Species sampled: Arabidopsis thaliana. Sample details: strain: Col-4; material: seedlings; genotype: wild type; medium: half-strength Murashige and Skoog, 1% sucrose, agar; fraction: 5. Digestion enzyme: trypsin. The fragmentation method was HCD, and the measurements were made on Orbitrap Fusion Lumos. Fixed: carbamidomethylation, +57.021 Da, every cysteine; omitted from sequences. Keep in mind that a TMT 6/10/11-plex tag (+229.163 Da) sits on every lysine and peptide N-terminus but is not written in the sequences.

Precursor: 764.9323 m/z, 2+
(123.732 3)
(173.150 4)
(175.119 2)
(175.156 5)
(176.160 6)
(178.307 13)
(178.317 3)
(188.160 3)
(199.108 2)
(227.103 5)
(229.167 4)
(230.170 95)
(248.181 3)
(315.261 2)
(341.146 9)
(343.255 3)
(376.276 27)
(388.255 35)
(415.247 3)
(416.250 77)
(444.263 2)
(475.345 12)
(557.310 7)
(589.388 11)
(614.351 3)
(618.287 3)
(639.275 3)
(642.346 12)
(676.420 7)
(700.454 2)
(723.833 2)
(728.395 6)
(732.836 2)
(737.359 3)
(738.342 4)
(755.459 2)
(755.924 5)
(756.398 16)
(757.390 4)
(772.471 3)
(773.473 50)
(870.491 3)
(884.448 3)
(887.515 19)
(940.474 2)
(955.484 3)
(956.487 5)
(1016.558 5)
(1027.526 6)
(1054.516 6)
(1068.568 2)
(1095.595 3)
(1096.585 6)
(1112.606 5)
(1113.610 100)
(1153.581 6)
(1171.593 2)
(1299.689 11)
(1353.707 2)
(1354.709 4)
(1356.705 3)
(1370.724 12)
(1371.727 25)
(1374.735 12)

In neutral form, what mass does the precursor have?
1527.850 Da [(m/z − 1.00728) × 2].

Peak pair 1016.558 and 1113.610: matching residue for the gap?
A difference of 97.052 is observed; it matches proline (P), residue mass 97.053.

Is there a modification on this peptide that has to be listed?
No, none.

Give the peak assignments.
376.28	y1 +K
475.35	y2 +V
589.39	y3 +N
676.42	y4 +S
773.47	y5 +P
887.52	y6 +N
444.26	y6^2
1016.56	y7 +E
1113.61	y8 +P
557.31	y8^2
416.25	b1 +W
642.35	b3 +PE
940.47	b6 +NPS
1054.52	b7 +N
1153.58	b8 +V
755.46	y5-H2O
870.49	y6-NH3
1095.60	y8-H2O
1096.59	y8-NH3
388.26	a1
614.35	a3
755.92	precursor-H2O^2
199.11	PE-CO internal
227.10	PE internal
341.15	PEN internal
639.28	PENPSN internal
230.17	tag ion

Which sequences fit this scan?
1) WPENPSNVK: confident

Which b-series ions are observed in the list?
b1, b3, b6, b7 and b8.

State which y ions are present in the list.
y1, y2, y3, y4, y5, y6, y7 and y8.

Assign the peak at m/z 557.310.
m/z 557.310, ion y8^2, the last 8 residues (PENPSNVK), charge 2+.

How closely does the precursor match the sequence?
The calculated m/z equals 764.9298; accordingly, the error equals +3.2 ppm.